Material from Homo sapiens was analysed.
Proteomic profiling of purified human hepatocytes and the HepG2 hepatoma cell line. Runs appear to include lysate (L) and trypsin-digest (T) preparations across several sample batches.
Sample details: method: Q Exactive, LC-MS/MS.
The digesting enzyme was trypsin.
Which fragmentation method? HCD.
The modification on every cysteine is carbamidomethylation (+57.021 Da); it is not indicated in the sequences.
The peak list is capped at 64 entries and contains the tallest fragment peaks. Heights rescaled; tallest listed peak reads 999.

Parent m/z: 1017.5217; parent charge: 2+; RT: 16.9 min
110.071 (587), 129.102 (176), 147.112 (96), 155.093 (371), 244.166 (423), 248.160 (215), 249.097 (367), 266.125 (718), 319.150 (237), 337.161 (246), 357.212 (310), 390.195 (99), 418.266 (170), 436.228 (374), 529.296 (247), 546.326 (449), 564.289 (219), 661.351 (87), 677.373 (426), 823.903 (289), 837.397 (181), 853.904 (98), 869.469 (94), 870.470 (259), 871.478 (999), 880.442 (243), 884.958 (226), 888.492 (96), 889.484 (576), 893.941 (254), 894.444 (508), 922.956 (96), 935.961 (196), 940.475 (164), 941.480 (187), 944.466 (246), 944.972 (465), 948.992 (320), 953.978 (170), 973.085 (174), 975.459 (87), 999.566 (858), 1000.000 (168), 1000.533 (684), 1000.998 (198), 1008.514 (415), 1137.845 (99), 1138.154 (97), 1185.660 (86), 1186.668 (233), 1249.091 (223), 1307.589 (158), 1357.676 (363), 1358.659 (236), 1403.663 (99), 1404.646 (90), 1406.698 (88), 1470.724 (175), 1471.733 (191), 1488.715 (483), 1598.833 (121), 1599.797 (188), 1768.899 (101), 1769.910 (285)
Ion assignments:
y1 +K 147.112
y2 +T 248.160
y4 +GL 418.266
y5 +Q 546.326
y6 +D 661.351
y9 +GQE 975.459
y12 +PRE 1357.676
y16 1768.899
y16^2 884.958
y17^2 +Q 948.992
b2 +HQ 266.125
b3 +A 337.161
b4 +V 436.228
b5 +Q 564.289
b6 +L 677.373
b13 1488.715
b15^2 +QG 837.397
b16^2 +L 893.941
b17^2 +T 944.466
y1-H2O 129.102
y5-NH3 529.296
y17-NH3^2 940.475
b2-NH3 249.097
b3-H2O 319.150
b13-H2O 1470.724
b17-NH3^2 935.961
precursor-H2O^2 1008.514
immonium H 110.071
b16^2 M+1 894.444
b17^2 M+1 944.972
b13-H2O M+1 1471.733
First choice: HQAVQLPREGQEDQGLTK
P(correct): 0.99
Competing matches: -
Theoretical neutral mass: 2033.0290 Da
Mass error: -0.1 ppm
Matched intensity: 52%
Bond coverage: 13 of 17
Protein match: Polypyrimidine tract-binding protein 3 (PTBP3, O95758)
Organism: Homo sapiens